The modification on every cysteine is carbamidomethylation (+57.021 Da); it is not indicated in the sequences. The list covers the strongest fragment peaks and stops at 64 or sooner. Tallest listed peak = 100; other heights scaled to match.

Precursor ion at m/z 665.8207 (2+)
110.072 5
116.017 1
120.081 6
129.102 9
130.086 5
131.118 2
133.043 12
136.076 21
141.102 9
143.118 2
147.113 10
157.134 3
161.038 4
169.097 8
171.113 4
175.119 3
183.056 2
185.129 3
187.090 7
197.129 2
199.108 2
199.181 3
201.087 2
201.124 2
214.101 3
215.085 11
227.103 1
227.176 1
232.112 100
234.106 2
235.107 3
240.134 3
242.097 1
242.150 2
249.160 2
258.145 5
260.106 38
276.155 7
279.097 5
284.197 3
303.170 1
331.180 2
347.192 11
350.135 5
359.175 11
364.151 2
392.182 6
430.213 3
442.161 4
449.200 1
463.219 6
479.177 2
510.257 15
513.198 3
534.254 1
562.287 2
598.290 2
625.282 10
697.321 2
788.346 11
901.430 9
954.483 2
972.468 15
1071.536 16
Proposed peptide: CVVALYDYAEK, 99%
Calculated mass: 1329.6275 Da; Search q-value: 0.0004; Precursor neutral mass: 1329.627 Da; Order not shown by the fragments: C1-V2
Annotation: 147.113 [y1], 276.155 [y2], 347.192 [y3], 510.257 [y4], 625.282 [y5], 788.346 [y6], 901.430 [y7], 972.468 [y8], 1071.536 [y9], 260.106 [b2], 359.175 [b3], 430.213 [b4], 129.102 [y1-H2O], 130.086 [y1-NH3], 258.145 [y2-H2O], 242.097 [b2-H2O], 133.043 [a1], 232.112 [a2], 331.180 [a3], 143.118 [internal VA-CO], 157.134 [internal AL-CO], 171.113 [internal VA], 185.129 [internal AL], 201.087 [internal AE], 235.107 [internal YA], 279.097 [internal YD], 284.197 [internal VAL], 350.135 [internal DYA], 364.151 [internal YAE], 392.182 [internal LYD], 442.161 [internal YDY], 463.219 [internal ALYD], 479.177 [internal DYAE], 513.198 [internal YDYA], 136.076 [imm. Y]

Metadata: The study covers Spodoptera frugiperda and Trichoplusia ni. The sample: strain: Sf21; material: cells; extract: tryptic peptides, high pH reversed-phase prefractionated; method: MaxQuant Andromeda peak list, HCD FTMS. The enzyme used for digestion was trypsin. Charge deconvolution was applied to those fragments whose charge was readable.